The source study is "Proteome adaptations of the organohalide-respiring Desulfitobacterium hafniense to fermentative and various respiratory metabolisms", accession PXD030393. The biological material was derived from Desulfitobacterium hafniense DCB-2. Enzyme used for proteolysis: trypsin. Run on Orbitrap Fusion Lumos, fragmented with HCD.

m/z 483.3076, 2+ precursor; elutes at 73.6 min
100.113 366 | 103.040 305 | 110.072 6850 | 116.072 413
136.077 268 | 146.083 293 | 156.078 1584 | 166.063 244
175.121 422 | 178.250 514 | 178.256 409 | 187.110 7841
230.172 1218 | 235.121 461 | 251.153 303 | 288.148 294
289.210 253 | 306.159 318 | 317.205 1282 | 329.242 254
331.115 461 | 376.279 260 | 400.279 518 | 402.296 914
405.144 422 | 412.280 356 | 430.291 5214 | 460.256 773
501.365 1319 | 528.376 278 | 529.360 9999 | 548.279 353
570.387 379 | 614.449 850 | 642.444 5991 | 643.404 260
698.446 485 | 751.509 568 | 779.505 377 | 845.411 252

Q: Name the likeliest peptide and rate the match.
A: {"[TMT6plex]-SLVIHPA": "fairly high, 90%"}

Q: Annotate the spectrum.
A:
b3 529.360
y2 187.110
imm(H) 110.072
b4 642.444
b2 430.291
a3 501.365
b1 317.205
tag ion 230.172
a2 402.296
a4 614.449
a5 751.509
internal HP 235.121
b5 779.505
b2-18 412.280
y3-18 306.159
internal IH 251.153
a1 289.210